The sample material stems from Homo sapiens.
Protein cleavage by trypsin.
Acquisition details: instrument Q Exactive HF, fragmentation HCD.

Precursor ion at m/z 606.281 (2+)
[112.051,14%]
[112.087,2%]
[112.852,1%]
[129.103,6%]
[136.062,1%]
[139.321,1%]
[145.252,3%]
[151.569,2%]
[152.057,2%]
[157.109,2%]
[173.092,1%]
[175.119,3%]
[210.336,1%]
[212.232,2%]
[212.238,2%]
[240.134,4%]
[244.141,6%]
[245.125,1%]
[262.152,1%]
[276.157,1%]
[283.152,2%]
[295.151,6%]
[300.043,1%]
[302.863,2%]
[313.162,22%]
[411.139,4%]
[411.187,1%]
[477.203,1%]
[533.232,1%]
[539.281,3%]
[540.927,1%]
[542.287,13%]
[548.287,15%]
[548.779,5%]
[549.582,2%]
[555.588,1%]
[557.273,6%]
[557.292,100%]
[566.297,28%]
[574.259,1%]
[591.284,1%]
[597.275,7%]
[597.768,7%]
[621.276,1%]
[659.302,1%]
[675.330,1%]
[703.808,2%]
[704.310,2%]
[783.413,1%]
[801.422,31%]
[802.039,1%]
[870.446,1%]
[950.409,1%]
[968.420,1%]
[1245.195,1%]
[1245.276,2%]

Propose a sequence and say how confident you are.
RSS(ph)PINSQSR (0.99)

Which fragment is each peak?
{"immonium R-NH3": 112.087, "y1-H2O": 157.109, "y1": 175.119, "b2": 244.141, "y2-NH3": 245.125, "y2": 262.152, "b3-H3PO4": 313.162, "b3": 411.139, "precursor-H3PO4++": 557.292, "y5-NH3": 574.259, "y5": 591.284, "precursor-H2O++": 597.275, "precursor-NH3++": 597.768, "b5": 621.276, "y7-H2O": 783.413, "y7": 801.422, "y8-H3PO4": 870.446, "b8": 950.409, "y8": 968.420}

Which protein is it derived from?
Protein unc-80 homolog (UNC80, Q8N2C7), residues 244 to 253.

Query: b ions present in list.
b2, b3, b5 and b8.